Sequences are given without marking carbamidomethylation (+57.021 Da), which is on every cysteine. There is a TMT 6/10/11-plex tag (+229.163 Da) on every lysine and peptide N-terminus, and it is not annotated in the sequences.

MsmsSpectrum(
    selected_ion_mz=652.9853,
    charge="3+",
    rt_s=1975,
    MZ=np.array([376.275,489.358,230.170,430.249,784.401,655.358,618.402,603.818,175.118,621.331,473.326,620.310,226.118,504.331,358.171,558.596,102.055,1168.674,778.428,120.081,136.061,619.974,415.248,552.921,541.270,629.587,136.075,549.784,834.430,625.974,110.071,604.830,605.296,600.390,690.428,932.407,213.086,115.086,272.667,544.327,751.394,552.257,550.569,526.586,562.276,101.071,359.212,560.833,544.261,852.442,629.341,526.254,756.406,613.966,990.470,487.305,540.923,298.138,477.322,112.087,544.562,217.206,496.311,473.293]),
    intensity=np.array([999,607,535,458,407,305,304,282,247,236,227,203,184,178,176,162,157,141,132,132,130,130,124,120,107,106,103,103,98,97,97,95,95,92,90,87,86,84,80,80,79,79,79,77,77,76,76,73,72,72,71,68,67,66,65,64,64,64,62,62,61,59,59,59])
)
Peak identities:
| m/z | ion |
|---|---|
| 376.275 | y1+ +K |
| 489.358 | y2+ +L |
| 618.402 | y3+ +E |
| 778.428 | y4+ +C |
| 359.212 | b1+ +E |
| 430.249 | b2+ +A |
| 655.358 | b4+ +PQ |
| 784.401 | b5+ +E |
| 600.390 | y3-H2O+ |
| 756.406 | a5+ |
| 101.071 | immonium Q |
| 102.055 | immonium E |
| 230.170 | intact tag |
Likeliest peptide: EAPQELS(ph)DCELK [very high, 99%]
Molecular formula: C74[13C]8H136N17[15N]2O31PS
Explained intensity: 43%
Bonds covered: 8 of 11
Protein match: Uncharacterized protein si:dkey-56m19.5 (si:dkey-56m19.5, A0ACD6B7M3)
Location: 492-503
Neutral mass: 1955.934 Da

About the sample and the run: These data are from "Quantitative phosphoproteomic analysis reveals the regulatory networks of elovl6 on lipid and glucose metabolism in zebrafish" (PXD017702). Sample origin: Danio rerio. Liver lysis in 8 M urea, trypsin digestion, TMT labelling and pooling, high-pH reverse-phase fractionation into 6 fractions, IMAC phosphopeptide enrichment; nanoLC (EASY-nLC 1000) Q Exactive Plus DDA, HCD. For digestion, trypsin was used. Acquisition: HCD on Q Exactive Plus.